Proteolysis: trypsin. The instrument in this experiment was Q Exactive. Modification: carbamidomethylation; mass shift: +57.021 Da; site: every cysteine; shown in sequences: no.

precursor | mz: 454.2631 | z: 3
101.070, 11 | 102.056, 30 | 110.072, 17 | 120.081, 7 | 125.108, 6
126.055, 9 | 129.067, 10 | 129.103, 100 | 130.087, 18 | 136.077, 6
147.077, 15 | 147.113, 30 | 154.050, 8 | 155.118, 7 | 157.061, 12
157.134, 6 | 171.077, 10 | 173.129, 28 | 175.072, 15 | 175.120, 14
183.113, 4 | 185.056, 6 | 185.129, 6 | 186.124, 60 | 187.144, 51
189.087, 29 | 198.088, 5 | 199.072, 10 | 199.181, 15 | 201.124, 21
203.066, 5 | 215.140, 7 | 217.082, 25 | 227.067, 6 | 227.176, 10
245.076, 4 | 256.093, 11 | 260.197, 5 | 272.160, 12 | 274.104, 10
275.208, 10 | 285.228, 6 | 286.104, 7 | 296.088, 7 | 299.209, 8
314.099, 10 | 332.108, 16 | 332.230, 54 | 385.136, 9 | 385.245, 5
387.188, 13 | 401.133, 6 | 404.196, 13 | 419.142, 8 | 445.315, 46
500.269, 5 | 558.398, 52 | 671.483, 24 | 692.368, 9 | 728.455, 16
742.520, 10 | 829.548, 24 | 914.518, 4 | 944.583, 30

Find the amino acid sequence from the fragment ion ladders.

The 3+ precursor at m/z 454.2631 corresponds to a neutral mass of 1359.767 Da.

y ions read from the C-terminal end; the starting point is water plus a proton (19.018):
y1 147.113: +128.095 = K
y2 275.208: +128.095 = K
y3 332.230: +57.022 = G
y4 445.315: +113.085 = L/I
y5 558.398: +113.083 = L/I
y6 671.483: +113.085 = L/I
y7 742.520: +71.037 = A
y8 829.548: +87.028 = S
y9 944.583: +115.035 = D
Step from the last y ion to MH+: 416.19 = an unresolved gap

From these steps alone: [gap 416.19]DSALLLGKK. I and L are not distinguished.

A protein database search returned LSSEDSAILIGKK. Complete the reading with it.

416.19 = LSSE (calculated 416.191)
Its calculated mass is 1359.761 Da, and the precursor gives 1359.767.

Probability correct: 99%
Peak identities:
| m/z | ion |
|---|---|
| 102.056 | imm. E |
| 129.103 | y1-18 |
| 130.087 | y1-17 |
| 147.113 | y1 |
| 173.129 | a2 |
| 183.113 | b2-18 |
| 201.124 | b2 |
| 256.093 | int. DSA-18 |
| 272.160 | int. SAI |
| 274.104 | int. DSA |
| 275.208 | y2 |
| 299.209 | int. IGK |
| 314.099 | int. SED-18 |
| 332.108 | int. SED |
| 332.230 | y3 |
| 385.245 | int. SAIL |
| 387.188 | int. DSAI |
| 419.142 | int. SSED |
| 445.315 | y4 |
| 558.398 | y5 |
| 671.483 | y6 |
| 742.520 | y7 |
| 829.548 | y8 |
| 944.583 | y9 |